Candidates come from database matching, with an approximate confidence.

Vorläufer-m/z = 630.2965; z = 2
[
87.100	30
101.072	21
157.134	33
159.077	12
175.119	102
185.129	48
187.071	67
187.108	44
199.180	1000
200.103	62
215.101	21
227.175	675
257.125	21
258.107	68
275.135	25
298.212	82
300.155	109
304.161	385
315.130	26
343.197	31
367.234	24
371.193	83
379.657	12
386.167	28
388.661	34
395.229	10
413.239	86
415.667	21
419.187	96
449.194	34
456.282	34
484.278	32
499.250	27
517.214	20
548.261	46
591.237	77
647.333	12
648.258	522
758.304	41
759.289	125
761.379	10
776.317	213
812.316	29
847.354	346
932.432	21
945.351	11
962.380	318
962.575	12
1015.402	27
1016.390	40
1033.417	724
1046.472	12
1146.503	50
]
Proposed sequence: LLADAQGGDDER, probability 99%
Modifications: none
Molecular formula: C50H82N16O22
Mass error: -0.4 ppm
Matched intensity: 94%
Order not fixed by the main ion series: G8-D9
Peak identities: imm Q at 101.07, int. LA-CO at 157.13, int. AD-CO at 159.08, y1 at 175.12, int. LA at 185.13, int. AD at 187.07, a2 at 199.18, int. AQ at 200.10, b2 at 227.18, int. AQG at 257.13, int. ADA at 258.11, b3 at 298.21, int. LAD at 300.16, y2 at 304.16, int. DAQ at 315.13, int. LADA at 371.19, y7-H2O++ at 379.66, int. ADAQ at 386.17, y7++ at 388.66, b4-H2O at 395.23, b4 at 413.24, y8-NH3++ at 415.67, y3 at 419.19, a5 at 456.28, b5 at 484.28, y10++ at 517.21, y5 at 591.24, y6 at 648.26, y7-H2O at 758.30, y7-NH3 at 759.29, y7 at 776.32, y8 at 847.35, y9-NH3 at 945.35, y9 at 962.38, y10-H2O at 1015.40, y10-NH3 at 1016.39, y10 at 1033.42, y11 at 1146.50

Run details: Sample from Giardia lamblia ATCC 50803. Proteomic comparison of two UV-mutagenesis-derived, in vitro selected metronidazole-resistant Giardia intestinalis lines (M1, M2) and a spontaneous sensitive revertant (M1NR) with their parental line WB-C6, to find changes underlying metronidazole resistance. Four replicates per line were grown without metronidazole; M1 was also grown with 20 µM metronidazole. Recorded for this sample: material: trophozoite cells; medium: TYI-S-33; strain: WB-C6; genotype: parental, metronidazole sensitive. Proteins were subjected to digestion with trypsin. Spectra from Q Exactive Plus, fragmentation method HCD.